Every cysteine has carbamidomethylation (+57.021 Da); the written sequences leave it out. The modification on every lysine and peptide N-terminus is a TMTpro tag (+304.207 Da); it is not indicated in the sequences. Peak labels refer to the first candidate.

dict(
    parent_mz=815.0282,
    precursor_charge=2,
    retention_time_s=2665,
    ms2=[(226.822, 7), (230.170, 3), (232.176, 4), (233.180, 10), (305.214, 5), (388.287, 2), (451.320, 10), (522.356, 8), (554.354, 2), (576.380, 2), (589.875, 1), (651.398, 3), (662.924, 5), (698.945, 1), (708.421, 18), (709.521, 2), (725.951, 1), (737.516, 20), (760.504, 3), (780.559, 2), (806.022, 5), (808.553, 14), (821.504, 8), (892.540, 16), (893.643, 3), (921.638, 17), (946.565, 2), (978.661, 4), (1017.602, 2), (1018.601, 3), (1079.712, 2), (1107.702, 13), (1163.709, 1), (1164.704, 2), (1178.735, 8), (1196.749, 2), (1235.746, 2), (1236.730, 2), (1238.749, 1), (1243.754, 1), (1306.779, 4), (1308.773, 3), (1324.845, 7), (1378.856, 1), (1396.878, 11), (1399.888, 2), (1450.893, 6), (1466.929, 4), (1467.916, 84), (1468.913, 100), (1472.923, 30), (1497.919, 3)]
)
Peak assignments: 737.52 [b1], 708.42 [y4], 921.64 [b3], 892.54 [y6], 808.55 [b2], 1107.70 [b5], 451.32 [y1], 1178.74 [b6], 821.50 [y5], 522.36 [y2], 305.21 [intact tag], 806.02 [prec-H2O^2], 978.66 [b4], 893.64 [a3], 651.40 [y3], 709.52 [a1], 554.35 [b5^2], 780.56 [a2], 1079.71 [a5], 589.88 [b6^2]
Candidate sequences:
- KAIGEAK, probability 0.99
Chemical formula: C55[13C]21H132N12[15N]6O19 | Intensity explained: 34% | Cleavages seen: 6 of 6 | Order not fixed by the main ion series: none

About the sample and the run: The protein sample was treated with trypsin for digestion. Acquisition was done on Orbitrap Fusion Lumos.